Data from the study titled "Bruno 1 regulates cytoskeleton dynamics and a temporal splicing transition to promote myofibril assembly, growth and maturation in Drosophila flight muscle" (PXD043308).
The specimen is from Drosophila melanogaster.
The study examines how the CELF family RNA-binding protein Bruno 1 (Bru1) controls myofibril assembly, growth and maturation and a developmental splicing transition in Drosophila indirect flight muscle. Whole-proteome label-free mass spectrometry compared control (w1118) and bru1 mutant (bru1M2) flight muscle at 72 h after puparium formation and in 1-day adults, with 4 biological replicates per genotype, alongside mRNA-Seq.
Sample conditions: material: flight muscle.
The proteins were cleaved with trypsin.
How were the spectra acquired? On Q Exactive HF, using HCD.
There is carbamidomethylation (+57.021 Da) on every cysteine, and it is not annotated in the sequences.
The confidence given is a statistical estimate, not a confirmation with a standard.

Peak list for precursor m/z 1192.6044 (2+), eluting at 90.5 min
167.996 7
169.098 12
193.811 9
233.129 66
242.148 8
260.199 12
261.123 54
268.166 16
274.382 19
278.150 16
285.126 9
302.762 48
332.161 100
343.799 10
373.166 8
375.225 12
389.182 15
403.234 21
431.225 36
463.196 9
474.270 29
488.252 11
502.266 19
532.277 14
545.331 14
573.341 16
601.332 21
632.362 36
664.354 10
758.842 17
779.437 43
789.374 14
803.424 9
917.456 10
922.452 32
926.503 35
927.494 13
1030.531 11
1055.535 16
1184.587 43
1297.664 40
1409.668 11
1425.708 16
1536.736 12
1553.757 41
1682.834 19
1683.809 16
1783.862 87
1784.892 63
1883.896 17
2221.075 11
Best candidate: GLPYAVTEQQIEEFFSGLDIK (confidence 99%)
Intensity explained: 68%
Bond coverage: 16 of 20
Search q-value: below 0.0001
Protein match: Glorund, isoform D (glo, A0ACD4DAT6)
Residues: 152-172
Taxon: Drosophila melanogaster
Neutral mass: 2383.194 Da
Labelled peaks: 233.129 PY-28 internal, 242.148 QI internal, 260.199 y2, 261.123 PY internal, 268.166 b3, 332.161 PYA internal, 375.225 y3, 403.234 a4, 431.225 b4, 474.270 a5, 502.266 b5, 532.277 PYAVT internal, 545.331 y5, 573.341 a6, 601.332 b6, 632.362 y6, 779.437 y7, 926.503 y8, 1055.535 y9, 1184.587 y10, 1297.664 y11, 1425.708 y12, 1536.736 y13-17, 1553.757 y13, 1682.834 y14, 1783.862 y15, 2221.075 b20-17